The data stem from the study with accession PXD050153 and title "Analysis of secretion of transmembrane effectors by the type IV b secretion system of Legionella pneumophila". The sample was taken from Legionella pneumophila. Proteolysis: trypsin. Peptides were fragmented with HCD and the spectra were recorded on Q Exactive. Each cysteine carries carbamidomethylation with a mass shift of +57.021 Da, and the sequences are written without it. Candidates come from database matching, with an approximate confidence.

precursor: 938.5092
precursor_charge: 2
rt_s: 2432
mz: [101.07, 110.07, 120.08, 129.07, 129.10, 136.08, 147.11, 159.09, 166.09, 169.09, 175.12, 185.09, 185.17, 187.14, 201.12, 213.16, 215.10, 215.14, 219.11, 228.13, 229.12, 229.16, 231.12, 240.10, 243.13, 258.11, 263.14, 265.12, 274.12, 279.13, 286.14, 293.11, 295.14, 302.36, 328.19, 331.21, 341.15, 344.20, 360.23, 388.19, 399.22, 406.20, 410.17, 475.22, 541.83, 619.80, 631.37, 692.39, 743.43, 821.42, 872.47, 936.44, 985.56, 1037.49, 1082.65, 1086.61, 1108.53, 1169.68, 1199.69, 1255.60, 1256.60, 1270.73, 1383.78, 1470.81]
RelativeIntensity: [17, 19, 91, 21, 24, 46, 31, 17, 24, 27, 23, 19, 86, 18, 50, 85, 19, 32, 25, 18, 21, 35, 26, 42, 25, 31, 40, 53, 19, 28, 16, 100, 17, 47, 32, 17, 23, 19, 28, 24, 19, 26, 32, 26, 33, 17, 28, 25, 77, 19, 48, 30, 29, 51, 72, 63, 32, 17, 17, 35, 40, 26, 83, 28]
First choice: EYISPSLTIEPAIESVK
Certainty: 90%
Mods: none
Monoisotopic mass: 1874.9877 Da
Explained intensity: 34%
Backbone bonds with an ion: 9 of 16
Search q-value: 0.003
Measured neutral mass: 1875.004 Da
Termini: one end was not made by the enzyme
Order not shown by the fragments: E1-Y2, P5-S6, P11-V16
Fragment matches:
129.10: y1-H2O
136.08: immonium Y
147.11: y1
229.16: y2-NH3
265.12: a2
293.11: b2
388.19: b3-H2O
399.22: PSLT internal
406.20: b3
475.22: b4-H2O
692.39: y13(2+)
743.43: y7
872.47: y8
985.56: y9
1086.61: y10
1199.69: y11
1383.78: y13
1470.81: y14